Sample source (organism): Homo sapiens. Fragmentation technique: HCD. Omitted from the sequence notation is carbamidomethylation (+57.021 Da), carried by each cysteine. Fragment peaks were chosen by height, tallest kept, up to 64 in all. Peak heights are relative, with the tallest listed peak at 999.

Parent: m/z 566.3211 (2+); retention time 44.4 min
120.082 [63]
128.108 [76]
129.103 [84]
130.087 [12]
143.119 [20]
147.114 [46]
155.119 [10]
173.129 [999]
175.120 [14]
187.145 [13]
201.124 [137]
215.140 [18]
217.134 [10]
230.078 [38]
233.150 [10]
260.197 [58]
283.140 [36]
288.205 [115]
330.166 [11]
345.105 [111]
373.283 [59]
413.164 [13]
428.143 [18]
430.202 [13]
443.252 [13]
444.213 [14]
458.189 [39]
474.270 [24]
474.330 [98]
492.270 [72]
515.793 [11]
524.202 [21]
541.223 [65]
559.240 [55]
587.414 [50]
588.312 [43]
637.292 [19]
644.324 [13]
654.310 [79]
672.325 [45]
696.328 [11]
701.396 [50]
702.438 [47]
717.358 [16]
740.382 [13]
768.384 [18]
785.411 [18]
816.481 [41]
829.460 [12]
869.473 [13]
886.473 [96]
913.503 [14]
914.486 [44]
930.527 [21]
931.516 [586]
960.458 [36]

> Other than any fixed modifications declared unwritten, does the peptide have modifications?
Yes. Reportable: deamidation on N3.

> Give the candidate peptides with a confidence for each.
TVN(deam)NDITLLK (95%)

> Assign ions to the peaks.
- 129.103: y1-H2O+
- 130.087: y1-NH3+
- 147.114: y1+
- 173.129: a2+
- 187.145: int IT-CO
- 201.124: b2+
- 215.140: int IT
- 230.078: int N(deam)N
- 260.197: y2+
- 330.166: int DIT
- 345.105: int N(deam)ND
- 373.283: y3+
- 413.164: b4-NH3+
- 443.252: int DITL
- 444.213: int NDIT
- 458.189: int N(deam)NDI
- 474.330: y4+
- 515.793: y9++
- 587.414: y5+
- 702.438: y6+
- 816.481: y7+
- 913.503: y8-H2O+
- 914.486: y8-NH3+
- 931.516: y8+

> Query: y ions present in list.
y1, y2, y3, y4, y5, y6, y7, y8 and y9.